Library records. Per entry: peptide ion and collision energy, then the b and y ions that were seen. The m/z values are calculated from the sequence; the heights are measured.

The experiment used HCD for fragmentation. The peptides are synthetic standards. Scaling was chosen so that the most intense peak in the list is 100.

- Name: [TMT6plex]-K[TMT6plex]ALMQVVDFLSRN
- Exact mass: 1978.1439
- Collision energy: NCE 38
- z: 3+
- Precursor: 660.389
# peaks
mz 133.061 abund 4 (y1)
mz 289.162 abund 2 (y2)
mz 294.218 abund 7 (b1²⁺)
mz 329.736 abund 35 (b2²⁺)
mz 376.194 abund 6 (y3)
mz 386.278 abund 52 (b3²⁺)
mz 451.799 abund 47 (b4²⁺)
mz 489.278 abund 5 (y4)
mz 515.828 abund 100 (b5²⁺)
mz 565.362 abund 52 (b6²⁺)
mz 587.428 abund 5 (b1)
mz 614.896 abund 20 (b7²⁺)
mz 636.346 abund 39 (y5)
mz 658.465 abund 6 (b2)
mz 672.410 abund 83 (b8²⁺)
mz 745.944 abund 14 (b9²⁺)
mz 751.373 abund 21 (y6)
mz 771.549 abund 7 (b3)
mz 802.486 abund 3 (b10²⁺)
mz 846.002 abund 3 (b11²⁺)
mz 850.442 abund 27 (y7)
mz 902.590 abund 8 (b4)
mz 949.510 abund 12 (y8)
mz 1030.648 abund 5 (b5)
mz 1077.569 abund 9 (y9)
mz 1208.609 abund 8 (y10)
mz 1392.730 abund 3 (y12)

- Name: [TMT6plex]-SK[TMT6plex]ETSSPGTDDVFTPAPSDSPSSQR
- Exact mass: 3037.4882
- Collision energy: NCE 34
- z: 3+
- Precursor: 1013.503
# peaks
mz 175.119 abund 3 (y1)
mz 303.178 abund 1 (y2)
mz 402.255 abund 3 (b3²⁺)
mz 452.779 abund 2 (b4²⁺)
mz 480.723 abund 12 (y9²⁺)
mz 496.295 abund 4 (b5²⁺)
mz 516.241 abund 1 (y10²⁺)
mz 539.811 abund 10 (b6²⁺)
mz 564.768 abund 2 (y11²⁺)
mz 574.294 abund 7 (y5)
mz 615.291 abund 1 (y12²⁺)
mz 616.848 abund 5 (b8²⁺)
mz 661.326 abund 37 (y6)
mz 667.372 abund 5 (b9²⁺)
mz 674.460 abund 2 (b2)
mz 724.885 abund 16 (b10²⁺)
mz 776.353 abund 4 (y7)
mz 782.399 abund 100 (b11²⁺)
mz 803.503 abund 4 (b3)
mz 831.933 abund 29 (b12²⁺)
mz 863.385 abund 6 (y8)
mz 904.550 abund 3 (b4)
mz 905.467 abund 13 (b13²⁺)
mz 955.991 abund 5 (b14²⁺)
mz 960.438 abund 29 (y9)
mz 991.582 abund 5 (b5)
mz 1031.475 abund 8 (y10)
mz 1078.615 abund 14 (b6)
mz 1128.528 abund 61 (y11)
mz 1229.576 abund 13 (y12)
mz 1232.689 abund 2 (b8)
mz 1376.644 abund 13 (y13)
mz 1448.763 abund 2 (b10)
mz 1475.713 abund 3 (y14)
mz 1563.790 abund 8 (b11)
mz 1590.740 abund 2 (y15)
mz 1662.859 abund 2 (b12)
mz 1809.927 abund 2 (b13)

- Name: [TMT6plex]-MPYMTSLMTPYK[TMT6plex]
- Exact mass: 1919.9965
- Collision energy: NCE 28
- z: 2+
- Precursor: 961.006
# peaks
mz 361.211 abund 100 (b1)
mz 376.276 abund 22 (y1)
mz 636.392 abund 67 (y3)
mz 737.440 abund 22 (y4)
mz 752.367 abund 11 (b4)
mz 780.904 abund 11 (y11²⁺)
mz 868.480 abund 22 (y5)
mz 1184.572 abund 11 (b8)
mz 1285.619 abund 22 (b9)
mz 1560.800 abund 33 (y11)

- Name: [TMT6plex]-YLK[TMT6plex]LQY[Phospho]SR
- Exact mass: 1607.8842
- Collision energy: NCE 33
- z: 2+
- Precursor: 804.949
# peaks
mz 175.119 abund 56 (y1)
mz 262.151 abund 21 (y2)
mz 393.234 abund 100 (b1)
mz 505.181 abund 33 (y3)
mz 506.318 abund 41 (b2)
mz 552.294 abund 22 (y6²⁺)
mz 552.863 abund 22 (b5²⁺)
mz 608.836 abund 20 (y7²⁺)
mz 633.239 abund 38 (y4)
mz 674.378 abund 14 (b6²⁺)
mz 746.323 abund 68 (y5)
mz 863.576 abund 69 (b3)
mz 976.660 abund 28 (b4)
mz 1103.581 abund 33 (y6)
mz 1104.718 abund 22 (b5)
mz 1216.665 abund 36 (y7)

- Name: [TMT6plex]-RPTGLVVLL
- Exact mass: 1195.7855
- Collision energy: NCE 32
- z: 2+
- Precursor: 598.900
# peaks
mz 132.102 abund 3 (y1)
mz 245.186 abund 20 (y2)
mz 344.254 abund 2 (y3)
mz 377.742 abund 5 (b5²⁺)
mz 386.271 abund 3 (b1)
mz 427.276 abund 34 (b6²⁺)
mz 476.811 abund 100 (b7²⁺)
mz 533.353 abund 79 (b8²⁺)
mz 754.477 abund 3 (b5)
mz 853.546 abund 13 (b6)
mz 952.614 abund 18 (b7)
mz 1065.698 abund 2 (b8)

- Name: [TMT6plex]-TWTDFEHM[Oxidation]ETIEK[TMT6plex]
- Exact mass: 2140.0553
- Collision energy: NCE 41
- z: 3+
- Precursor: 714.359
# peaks
mz 331.218 abund 18 (b1)
mz 376.276 abund 37 (y1)
mz 505.318 abund 39 (y2)
mz 517.297 abund 12 (b2)
mz 573.775 abund 19 (b7²⁺)
mz 647.292 abund 1 (b8²⁺)
mz 719.450 abund 22 (y4)
mz 733.372 abund 100 (b4)
mz 848.493 abund 19 (y5)
mz 880.440 abund 32 (b5)
mz 995.528 abund 1 (y6)
mz 1009.483 abund 53 (b6)
mz 1146.542 abund 2 (b7)

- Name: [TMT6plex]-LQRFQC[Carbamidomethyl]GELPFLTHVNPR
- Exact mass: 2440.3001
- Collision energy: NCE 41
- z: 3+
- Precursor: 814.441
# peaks
mz 175.119 abund 80 (y1)
mz 272.172 abund 47 (y2)
mz 311.675 abund 5 (y5²⁺)
mz 314.211 abund 12 (b3²⁺)
mz 343.254 abund 100 (b1)
mz 386.215 abund 13 (y3)
mz 451.774 abund 10 (b5²⁺)
mz 471.313 abund 32 (b2)
mz 485.283 abund 26 (y4)
mz 531.789 abund 5 (b6²⁺)
mz 560.300 abund 18 (b7²⁺)
mz 622.342 abund 24 (y5)
mz 624.821 abund 72 (b8²⁺)
mz 627.414 abund 6 (b3)
mz 681.364 abund 28 (b9²⁺)
mz 723.390 abund 26 (y6)
mz 729.890 abund 10 (b10²⁺)
mz 774.482 abund 9 (b4)
mz 803.424 abund 8 (b11²⁺)
mz 836.474 abund 23 (y7)
mz 983.542 abund 16 (y8)
mz 1080.595 abund 20 (y9)
mz 1119.593 abund 10 (b7)
mz 1193.679 abund 6 (y10)
mz 1248.636 abund 32 (b8)
mz 1361.720 abund 8 (b9)
mz 1379.743 abund 5 (y12)

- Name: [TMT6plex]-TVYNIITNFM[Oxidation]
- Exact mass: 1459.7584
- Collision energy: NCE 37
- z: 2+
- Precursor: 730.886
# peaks
mz 166.053 abund 26 (y1)
mz 313.122 abund 29 (y2)
mz 331.218 abund 8 (b1)
mz 427.165 abund 2 (y3)
mz 430.286 abund 17 (b2)
mz 528.212 abund 2 (y4)
mz 593.350 abund 20 (b3)
mz 707.393 abund 100 (b4)
mz 820.477 abund 70 (b5)
mz 933.561 abund 19 (b6)
mz 1034.608 abund 6 (b7)
mz 1148.651 abund 4 (b8)

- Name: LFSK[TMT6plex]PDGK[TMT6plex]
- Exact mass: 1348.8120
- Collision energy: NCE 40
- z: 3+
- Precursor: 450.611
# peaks
mz 261.160 abund 12 (b2)
mz 323.192 abund 7 (y4²⁺)
mz 348.192 abund 2 (b3)
mz 376.276 abund 12 (y1)
mz 433.297 abund 100 (y2)
mz 501.821 abund 6 (y5²⁺)
mz 545.337 abund 16 (y6²⁺)
mz 548.324 abund 51 (y3)
mz 618.871 abund 3 (y7²⁺)
mz 645.377 abund 70 (y4)
mz 705.450 abund 2 (b4)

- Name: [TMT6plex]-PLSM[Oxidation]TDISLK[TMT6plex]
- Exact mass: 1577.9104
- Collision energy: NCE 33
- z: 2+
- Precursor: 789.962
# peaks
mz 376.276 abund 88 (y1)
mz 440.307 abund 62 (b2)
mz 489.360 abund 38 (y2)
mz 527.339 abund 38 (b3)
mz 576.392 abund 50 (y3)
mz 689.476 abund 100 (y4)
mz 804.503 abund 38 (y5)
mz 890.449 abund 25 (b6)
mz 905.551 abund 25 (y6)

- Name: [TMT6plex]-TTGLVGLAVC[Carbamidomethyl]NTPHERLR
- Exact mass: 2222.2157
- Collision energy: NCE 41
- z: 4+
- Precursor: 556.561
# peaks
mz 175.119 abund 21 (y1)
mz 288.203 abund 7 (y2)
mz 331.218 abund 9 (b1)
mz 355.706 abund 1 (y5²⁺)
mz 404.233 abund 9 (y6²⁺)
mz 432.266 abund 9 (b2)
mz 444.304 abund 6 (y3)
mz 454.757 abund 4 (y7²⁺)
mz 489.287 abund 82 (b3)
mz 511.778 abund 9 (y8²⁺)
mz 573.347 abund 2 (y4)
mz 591.793 abund 32 (y9²⁺)
mz 602.371 abund 100 (b4)
mz 641.328 abund 25 (y10²⁺)
mz 676.846 abund 36 (y11²⁺)
mz 701.440 abund 15 (b5)
mz 710.406 abund 2 (y5)
mz 733.388 abund 5 (y12²⁺)
mz 758.461 abund 46 (b6)
mz 761.899 abund 31 (y13²⁺)
mz 807.458 abund 6 (y6)
mz 811.433 abund 3 (y14²⁺)
mz 871.545 abund 3 (b7)
mz 942.582 abund 1 (b8)
mz 1182.580 abund 1 (y9)

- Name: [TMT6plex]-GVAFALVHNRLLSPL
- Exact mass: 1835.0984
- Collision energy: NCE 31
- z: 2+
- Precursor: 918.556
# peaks
mz 229.155 abund 32 (y2)
mz 287.192 abund 23 (b1)
mz 316.187 abund 9 (y3)
mz 386.260 abund 45 (b2)
mz 457.297 abund 41 (b3)
mz 512.811 abund 5 (b8²⁺)
mz 569.832 abund 5 (b9²⁺)
mz 604.366 abund 36 (b4)
mz 616.877 abund 9 (y11²⁺)
mz 647.883 abund 36 (b10²⁺)
mz 675.403 abund 41 (b5)
mz 698.456 abund 9 (y6)
mz 704.425 abund 36 (b11²⁺)
mz 760.967 abund 100 (b12²⁺)
mz 788.487 abund 45 (b6)
mz 804.483 abund 82 (b13²⁺)
mz 812.499 abund 14 (y7)
mz 887.555 abund 45 (b7)
mz 949.558 abund 41 (y8)
mz 1024.614 abund 9 (b8)
mz 1048.626 abund 27 (y9)
mz 1138.657 abund 5 (b9)
mz 1161.710 abund 23 (y10)
mz 1232.747 abund 27 (y11)
mz 1379.816 abund 23 (y12)
mz 1450.853 abund 23 (y13)
mz 1549.921 abund 9 (y14)
mz 1607.958 abund 9 (b13)

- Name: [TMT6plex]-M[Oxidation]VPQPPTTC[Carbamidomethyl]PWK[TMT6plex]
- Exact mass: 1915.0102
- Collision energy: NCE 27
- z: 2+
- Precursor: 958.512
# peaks
mz 376.276 abund 19 (y1)
mz 377.206 abund 40 (b1)
mz 476.274 abund 100 (b2)
mz 562.355 abund 1 (y2)
mz 573.327 abund 2 (b3)
mz 608.323 abund 43 (y8²⁺)
mz 659.408 abund 32 (y3)
mz 701.385 abund 47 (b4)
mz 720.879 abund 16 (y10²⁺)
mz 770.413 abund 11 (y11²⁺)
mz 798.438 abund 2 (b5)
mz 819.438 abund 11 (y4)
mz 920.486 abund 6 (y5)
mz 996.539 abund 2 (b7)
mz 1021.534 abund 1 (y6)
mz 1097.586 abund 2 (b8)
mz 1118.587 abund 7 (y7)
mz 1215.639 abund 53 (y8)
mz 1257.617 abund 4 (b9)
mz 1343.698 abund 2 (y9)
mz 1440.751 abund 39 (y10)
mz 1539.819 abund 3 (y11)